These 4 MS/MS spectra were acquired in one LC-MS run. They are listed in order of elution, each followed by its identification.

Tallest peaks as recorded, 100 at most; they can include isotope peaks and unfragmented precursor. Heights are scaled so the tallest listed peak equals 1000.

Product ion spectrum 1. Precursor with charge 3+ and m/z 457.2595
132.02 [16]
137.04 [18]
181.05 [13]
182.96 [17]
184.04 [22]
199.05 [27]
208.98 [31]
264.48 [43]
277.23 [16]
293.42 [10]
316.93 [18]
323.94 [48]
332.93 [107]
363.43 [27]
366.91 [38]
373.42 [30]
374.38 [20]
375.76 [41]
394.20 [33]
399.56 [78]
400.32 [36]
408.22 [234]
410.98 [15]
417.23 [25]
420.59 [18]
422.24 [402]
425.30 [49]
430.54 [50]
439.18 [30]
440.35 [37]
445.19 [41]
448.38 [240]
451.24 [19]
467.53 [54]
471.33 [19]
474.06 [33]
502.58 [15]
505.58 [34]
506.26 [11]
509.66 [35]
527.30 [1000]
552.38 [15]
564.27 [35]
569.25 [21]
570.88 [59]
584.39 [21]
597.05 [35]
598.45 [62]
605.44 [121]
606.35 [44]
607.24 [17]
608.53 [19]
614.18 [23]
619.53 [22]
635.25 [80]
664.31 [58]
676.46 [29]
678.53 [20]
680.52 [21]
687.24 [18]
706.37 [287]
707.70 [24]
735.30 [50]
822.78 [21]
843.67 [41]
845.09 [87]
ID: [TMTpro]-GWSAHPGVVR
How sure: high
Next best: -
PTMs: a TMTpro tag on the N-terminus | Matched intensity: 48% | Backbone bonds with an ion: 4 of 9 | Protein: Aldehyde dehydrogenase family 16 member A1 (ALDH16A1, Q8IZ83)
Labelled peaks: y6^2+ at 332.93 | b5^2+ at 422.24 | y5 at 527.30 | b9^2+ at 598.45 | b3 at 635.25 | y6 at 664.31 | b4 at 706.37 | y7 at 735.30

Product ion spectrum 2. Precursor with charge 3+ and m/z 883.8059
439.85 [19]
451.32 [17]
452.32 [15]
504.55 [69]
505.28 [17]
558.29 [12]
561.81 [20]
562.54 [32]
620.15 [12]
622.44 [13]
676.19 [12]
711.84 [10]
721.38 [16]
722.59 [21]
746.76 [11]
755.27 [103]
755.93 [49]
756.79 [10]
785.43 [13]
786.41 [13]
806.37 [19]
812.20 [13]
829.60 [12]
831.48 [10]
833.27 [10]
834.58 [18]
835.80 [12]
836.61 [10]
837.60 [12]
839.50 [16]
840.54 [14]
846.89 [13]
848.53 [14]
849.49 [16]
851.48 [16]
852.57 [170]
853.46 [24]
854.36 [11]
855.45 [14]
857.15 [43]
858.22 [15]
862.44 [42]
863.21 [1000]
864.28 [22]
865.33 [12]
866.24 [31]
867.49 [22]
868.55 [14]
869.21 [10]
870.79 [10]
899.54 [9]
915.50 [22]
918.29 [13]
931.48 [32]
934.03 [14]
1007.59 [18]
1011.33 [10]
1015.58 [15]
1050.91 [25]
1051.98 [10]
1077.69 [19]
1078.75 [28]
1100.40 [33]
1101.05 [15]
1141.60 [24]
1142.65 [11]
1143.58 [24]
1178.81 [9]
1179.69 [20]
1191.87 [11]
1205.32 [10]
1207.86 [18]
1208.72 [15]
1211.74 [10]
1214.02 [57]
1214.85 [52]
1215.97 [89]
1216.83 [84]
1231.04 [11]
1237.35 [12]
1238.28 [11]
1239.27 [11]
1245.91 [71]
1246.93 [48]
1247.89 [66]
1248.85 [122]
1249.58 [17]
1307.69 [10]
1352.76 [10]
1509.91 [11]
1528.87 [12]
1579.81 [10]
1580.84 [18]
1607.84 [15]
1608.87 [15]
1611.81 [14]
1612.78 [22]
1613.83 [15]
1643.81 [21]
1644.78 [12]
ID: [TMTpro]-M[Oxidation]VAYLQDSALDDERLASK[TMTpro]
How sure: fairly high
Next best: -
PTMs: a TMTpro tag on the N-terminus, oxidation on M1 and a TMTpro tag on K18 | Matched intensity: 8% | Backbone bonds with an ion: 4 of 17 | Protein: GRB10-interacting GYF protein 2 (GIGYF2, Q6Y7W6)
Labelled peaks: y6^2+ at 504.55 | y4 at 722.59 | y11^2+ or b11-18^2+ at 755.27 | b17^2+ at 1100.40 | b7 at 1141.60 | b7 iso1 at 1142.65

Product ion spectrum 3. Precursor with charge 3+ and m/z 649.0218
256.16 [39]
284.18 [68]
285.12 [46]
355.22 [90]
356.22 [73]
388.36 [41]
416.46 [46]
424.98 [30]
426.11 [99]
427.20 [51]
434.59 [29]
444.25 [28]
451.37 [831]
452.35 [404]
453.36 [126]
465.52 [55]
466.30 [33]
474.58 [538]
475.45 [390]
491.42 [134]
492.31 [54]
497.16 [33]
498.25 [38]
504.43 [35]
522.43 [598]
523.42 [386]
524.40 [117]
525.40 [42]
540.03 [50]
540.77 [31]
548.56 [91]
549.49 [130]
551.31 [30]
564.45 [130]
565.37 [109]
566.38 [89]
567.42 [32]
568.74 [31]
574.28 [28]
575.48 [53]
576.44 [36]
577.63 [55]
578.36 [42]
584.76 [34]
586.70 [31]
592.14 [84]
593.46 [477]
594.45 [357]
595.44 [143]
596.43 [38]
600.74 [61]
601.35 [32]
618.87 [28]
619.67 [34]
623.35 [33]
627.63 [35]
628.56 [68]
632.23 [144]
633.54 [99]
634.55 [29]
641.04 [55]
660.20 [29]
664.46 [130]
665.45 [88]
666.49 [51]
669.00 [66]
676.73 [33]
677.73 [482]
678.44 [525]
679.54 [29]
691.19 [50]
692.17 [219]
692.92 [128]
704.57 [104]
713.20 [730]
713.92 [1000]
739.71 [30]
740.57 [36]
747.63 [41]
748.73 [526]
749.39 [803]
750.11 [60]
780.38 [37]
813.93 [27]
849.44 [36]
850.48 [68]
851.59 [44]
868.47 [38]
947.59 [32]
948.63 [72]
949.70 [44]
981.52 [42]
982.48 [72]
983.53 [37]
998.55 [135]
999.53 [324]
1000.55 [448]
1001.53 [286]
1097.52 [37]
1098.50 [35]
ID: [TMTpro]-WTSTSMPWAAAK[TMTpro]
How sure: high
Next best: -
PTMs: a TMTpro tag on the N-terminus and a TMTpro tag on K12 | Matched intensity: 27% | Backbone bonds with an ion: 9 of 11 | Protein: Isoaspartyl peptidase/L-asparaginase (ASRGL1, Q7L266)
Labelled peaks: y5^2+ at 426.11 | y1 at 451.37 | y6^2+ at 474.58 | b1 at 491.42 | b1 iso1 at 492.31 | y2-18 at 504.43 | y2 at 522.43 | b7^2+ at 548.56 | a2 at 564.45 | y3 at 593.46 | y4 at 664.46 | y10^2+ at 677.73 | b4 at 780.38 | y6 at 947.59 | b6 at 998.55

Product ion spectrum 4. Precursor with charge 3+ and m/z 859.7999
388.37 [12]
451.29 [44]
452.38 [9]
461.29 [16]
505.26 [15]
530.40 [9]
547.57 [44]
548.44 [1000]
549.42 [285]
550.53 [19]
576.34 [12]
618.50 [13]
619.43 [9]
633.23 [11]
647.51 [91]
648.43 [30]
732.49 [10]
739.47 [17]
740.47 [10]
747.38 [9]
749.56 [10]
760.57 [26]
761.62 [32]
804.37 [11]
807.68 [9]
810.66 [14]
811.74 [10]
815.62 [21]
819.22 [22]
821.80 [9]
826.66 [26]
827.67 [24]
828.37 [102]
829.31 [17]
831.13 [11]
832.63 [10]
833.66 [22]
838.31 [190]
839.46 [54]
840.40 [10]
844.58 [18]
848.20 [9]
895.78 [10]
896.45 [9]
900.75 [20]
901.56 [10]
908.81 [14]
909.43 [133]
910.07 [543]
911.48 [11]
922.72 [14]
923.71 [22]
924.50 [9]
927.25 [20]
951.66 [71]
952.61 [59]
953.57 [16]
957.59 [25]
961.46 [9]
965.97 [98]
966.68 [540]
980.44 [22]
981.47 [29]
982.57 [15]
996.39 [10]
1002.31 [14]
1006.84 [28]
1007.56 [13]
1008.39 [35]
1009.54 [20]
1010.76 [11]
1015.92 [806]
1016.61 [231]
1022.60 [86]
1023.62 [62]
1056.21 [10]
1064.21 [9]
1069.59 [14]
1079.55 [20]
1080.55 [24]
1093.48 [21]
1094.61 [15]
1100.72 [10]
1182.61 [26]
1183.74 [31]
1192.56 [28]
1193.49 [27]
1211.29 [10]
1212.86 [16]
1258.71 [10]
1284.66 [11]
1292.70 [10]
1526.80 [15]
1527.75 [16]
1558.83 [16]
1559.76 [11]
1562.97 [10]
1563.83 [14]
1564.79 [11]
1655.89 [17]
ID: [TMTpro]-AEAYVLAC[Carbamidomethyl]TDQQYLVPK[TMTpro]
How sure: high
Next best: -
PTMs: a TMTpro tag on the N-terminus, carbamidomethylation on C8 and a TMTpro tag on K17 | Matched intensity: 55% | Backbone bonds with an ion: 9 of 16 | Protein: DNA-directed RNA polymerase I subunit RPA1 (POLR1A, O95602)
Labelled peaks: y1 at 451.29 | y1 iso1 at 452.38 | y2 at 548.44 | y2 iso1 at 549.42 | y3 at 647.51 | y3 iso1 at 648.43 | y4 at 760.57 | b12^2+ at 828.37 | b5 at 838.31 | b5 iso1 at 839.46 | b13^2+ at 909.43 | y5 at 923.71 | b6 at 951.66 | b14^2+ at 965.97 | b15^2+ at 1015.92 | b7 at 1022.60 | b7 iso1 at 1023.62 | b8 at 1182.61

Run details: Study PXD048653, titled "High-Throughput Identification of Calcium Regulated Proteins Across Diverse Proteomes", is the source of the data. This one is from Homo sapiens. Conditions of this sample: strain: HEK293T; material: cell lysate, soluble fraction after heating; treatment: thermal gradient 42-62 °C (PISA); fraction: 3. Enzymatic digestion was performed using trypsin. Spectra were recorded on Orbitrap Eclipse using CID fragmentation. Fragment m/z values are accurate only to about 0.5.